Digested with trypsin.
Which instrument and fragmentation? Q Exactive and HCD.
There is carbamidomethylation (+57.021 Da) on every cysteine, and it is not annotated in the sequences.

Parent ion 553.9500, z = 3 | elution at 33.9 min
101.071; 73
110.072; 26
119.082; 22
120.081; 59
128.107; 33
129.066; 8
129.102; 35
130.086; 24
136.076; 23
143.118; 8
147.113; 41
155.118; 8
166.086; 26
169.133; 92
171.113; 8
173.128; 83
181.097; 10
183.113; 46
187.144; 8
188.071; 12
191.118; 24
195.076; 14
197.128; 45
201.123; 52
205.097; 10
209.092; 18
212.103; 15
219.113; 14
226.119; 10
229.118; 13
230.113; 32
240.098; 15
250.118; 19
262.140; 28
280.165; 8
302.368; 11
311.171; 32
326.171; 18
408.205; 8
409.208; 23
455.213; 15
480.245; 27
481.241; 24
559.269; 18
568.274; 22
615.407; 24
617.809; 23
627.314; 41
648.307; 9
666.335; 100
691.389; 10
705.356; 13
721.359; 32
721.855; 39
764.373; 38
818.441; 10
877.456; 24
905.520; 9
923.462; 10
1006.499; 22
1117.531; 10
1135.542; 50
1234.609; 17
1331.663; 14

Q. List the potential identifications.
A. VTQPVEELHFAFDK
Conf.: 99%

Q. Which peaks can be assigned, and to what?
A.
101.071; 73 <imm. Q>
110.072; 26 <imm. H>
119.082; 22 <unknown>
120.081; 59 <imm. F>
128.107; 33 <unknown>
129.066; 8 <unknown>
129.102; 35 <y1-H2O>
130.086; 24 <y1-NH3>
136.076; 23 <unknown>
143.118; 8 <unknown>
147.113; 41 <y1>
155.118; 8 <unknown>
166.086; 26 <unknown>
169.133; 92 <int(PV-CO)>
171.113; 8 <unknown>
173.128; 83 <a2>
181.097; 10 <unknown>
183.113; 46 <b2-H2O>
187.144; 8 <unknown>
188.071; 12 <unknown>
191.118; 24 <int(FA-CO)>
195.076; 14 <unknown>
197.128; 45 <int(PV)>
201.123; 52 <b2>
205.097; 10 <unknown>
209.092; 18 <unknown>
212.103; 15 <int(TQ-H2O)>
219.113; 14 <int(FA)>
226.119; 10 <int(QP)>
229.118; 13 <int(VE)>
230.113; 32 <int(TQ)>
240.098; 15 <unknown>
250.118; 19 <unknown>
262.140; 28 <y2>
280.165; 8 <unknown>
302.368; 11 <unknown>
311.171; 32 <b3-H2O>
326.171; 18 <int(PVE)>
408.205; 8 <unknown>
409.208; 23 <y3>
455.213; 15 <int(PVEE)>
480.245; 27 <y4>
481.241; 24 <unknown>
559.269; 18 <y9-H2O++>
568.274; 22 <y9++>
615.407; 24 <unknown>
617.809; 23 <y10++>
627.314; 41 <y5>
648.307; 9 <unknown>
666.335; 100 <y11++>
691.389; 10 <unknown>
705.356; 13 <int(PVEELH)>
721.359; 32 <y12-H2O++>
721.855; 39 <y12-NH3++>
764.373; 38 <y6>
818.441; 10 <unknown>
877.456; 24 <y7>
905.520; 9 <unknown>
923.462; 10 <unknown>
1006.499; 22 <y8>
1117.531; 10 <y9-H2O>
1135.542; 50 <y9>
1234.609; 17 <y10>
1331.663; 14 <y11>

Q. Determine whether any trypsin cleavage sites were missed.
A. None.

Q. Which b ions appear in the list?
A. b2.